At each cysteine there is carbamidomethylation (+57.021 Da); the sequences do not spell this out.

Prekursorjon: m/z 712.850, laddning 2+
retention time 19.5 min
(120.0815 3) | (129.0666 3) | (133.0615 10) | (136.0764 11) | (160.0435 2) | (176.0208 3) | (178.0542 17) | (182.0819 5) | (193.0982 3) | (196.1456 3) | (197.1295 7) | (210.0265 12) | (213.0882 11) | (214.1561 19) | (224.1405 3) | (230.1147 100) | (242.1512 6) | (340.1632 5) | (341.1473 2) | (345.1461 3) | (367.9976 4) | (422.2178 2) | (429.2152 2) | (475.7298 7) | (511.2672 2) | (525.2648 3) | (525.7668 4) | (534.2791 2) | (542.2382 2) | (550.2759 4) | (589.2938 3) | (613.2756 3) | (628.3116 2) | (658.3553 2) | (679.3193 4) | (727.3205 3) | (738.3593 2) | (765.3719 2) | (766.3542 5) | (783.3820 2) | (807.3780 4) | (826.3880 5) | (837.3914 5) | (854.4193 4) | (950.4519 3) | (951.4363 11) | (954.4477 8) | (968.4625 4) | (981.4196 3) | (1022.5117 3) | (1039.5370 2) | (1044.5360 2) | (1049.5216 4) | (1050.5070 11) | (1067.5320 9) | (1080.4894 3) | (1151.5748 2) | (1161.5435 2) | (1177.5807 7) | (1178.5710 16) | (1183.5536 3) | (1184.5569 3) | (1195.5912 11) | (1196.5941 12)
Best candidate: QIFGAEHANVQPN
Certainty: 99%
Formula: C62H93N19O20; Calculated mass: 1423.6844 Da; Bond coverage: 7 of 12; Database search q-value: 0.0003; Taxon: Kuenenia stuttgartiensis
Interpreted peaks:
(120.0815 3) imm. F | (129.0666 3) int. GA | (133.0615 10) y1 | (136.0764 11) unassigned | (160.0435 2) unassigned | (176.0208 3) unassigned | (178.0542 17) unassigned | (182.0819 5) unassigned | (193.0982 3) unassigned | (196.1456 3) unassigned | (197.1295 7) unassigned | (210.0265 12) unassigned | (213.0882 11) y2-NH3 | (214.1561 19) a2 | (224.1405 3) b2-H2O | (230.1147 100) y2 | (242.1512 6) b2 | (340.1632 5) y3-H2O | (341.1473 2) y3-NH3 | (345.1461 3) unassigned | (367.9976 4) unassigned | (422.2178 2) int. HANV | (429.2152 2) b4-NH3 | (475.7298 7) b9-H2O^2 | (511.2672 2) unassigned | (525.2648 3) b10-H2O^2 | (525.7668 4) b10-H2O^2 iso1 | (534.2791 2) unassigned | (542.2382 2) unassigned | (550.2759 4) unassigned | (589.2938 3) b11-H2O^2 | (613.2756 3) unassigned | (628.3116 2) b6-H2O | (658.3553 2) unassigned | (679.3193 4) unassigned | (727.3205 3) unassigned | (738.3593 2) unassigned | (765.3719 2) b7-H2O | (766.3542 5) b7-NH3 | (783.3820 2) b7 | (807.3780 4) unassigned | (826.3880 5) unassigned | (837.3914 5) b8-NH3 | (854.4193 4) b8 | (950.4519 3) b9-H2O | (951.4363 11) b9-NH3 | (954.4477 8) unassigned | (968.4625 4) b9 | (981.4196 3) unassigned | (1022.5117 3) unassigned | (1039.5370 2) a10 | (1044.5360 2) unassigned | (1049.5216 4) b10-H2O | (1050.5070 11) b10-NH3 | (1067.5320 9) b10 | (1080.4894 3) unassigned | (1151.5748 2) unassigned | (1161.5435 2) unassigned | (1177.5807 7) b11-H2O | (1178.5710 16) b11-NH3 | (1183.5536 3) y11 | (1184.5569 3) y11 iso1 | (1195.5912 11) b11 | (1196.5941 12) b11 iso1

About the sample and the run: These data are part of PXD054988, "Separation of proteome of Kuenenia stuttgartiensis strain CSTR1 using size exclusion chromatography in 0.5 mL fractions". In terms of species, the sample is from Candidatus Kuenenia stuttgartensis. Sample details: run type: fraction series; strain: CSTR1; material: cell extract; extract: size exclusion fraction F18 (0.5 mL); fraction: F18. The enzyme used for digestion was trypsin. Instrument: Orbitrap Fusion, HCD.